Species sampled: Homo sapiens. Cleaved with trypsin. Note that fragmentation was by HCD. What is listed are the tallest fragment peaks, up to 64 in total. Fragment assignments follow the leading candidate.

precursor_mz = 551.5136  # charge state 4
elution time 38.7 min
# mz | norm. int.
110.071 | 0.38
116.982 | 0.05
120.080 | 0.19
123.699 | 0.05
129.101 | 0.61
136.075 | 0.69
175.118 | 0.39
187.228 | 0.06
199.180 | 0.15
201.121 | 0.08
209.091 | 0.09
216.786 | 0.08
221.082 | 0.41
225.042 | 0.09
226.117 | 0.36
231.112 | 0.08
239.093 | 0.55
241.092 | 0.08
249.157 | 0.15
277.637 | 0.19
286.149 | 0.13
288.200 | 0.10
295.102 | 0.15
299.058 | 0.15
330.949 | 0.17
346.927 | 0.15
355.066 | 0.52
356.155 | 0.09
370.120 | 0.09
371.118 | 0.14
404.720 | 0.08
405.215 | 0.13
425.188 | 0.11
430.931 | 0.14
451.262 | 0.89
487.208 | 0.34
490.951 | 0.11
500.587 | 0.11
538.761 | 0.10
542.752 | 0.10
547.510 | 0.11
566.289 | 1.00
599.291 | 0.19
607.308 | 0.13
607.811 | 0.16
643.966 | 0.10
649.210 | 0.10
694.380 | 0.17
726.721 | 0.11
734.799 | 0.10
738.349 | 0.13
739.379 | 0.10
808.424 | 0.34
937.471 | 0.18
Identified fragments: 566.289 is y4 | 451.262 is y3 | 136.075 is immonium Y | 175.118 is y1 | 110.071 is immonium H | 487.208 is b8-NH3^2 | 808.424 is y6 | 599.291 is b5 | 120.080 is immonium F | 937.471 is y7 | 694.380 is y5 | 607.811 is y9^2 M+1 | 405.215 is b3 | 607.308 is y9^2 | 738.349 is y11^2 | 288.200 is y2 | 356.155 is b6-NH3^2 | 404.720 is y6^2
Proposed sequence: KEFGHEFDLYENKDYIR
Posterior probability: 99%
PTMs: none
Formula: C101H143N25O31
Calculated mass: 2202.0382 Da
Protein match: Hepatocyte growth factor (HGF, P14210)
Residues: 110-126
Organism: Homo sapiens
Observed mass: 2202.025 Da
Residues whose order the peaks leave open: K1-F3, G4-H5, F7-D8, L9-Y10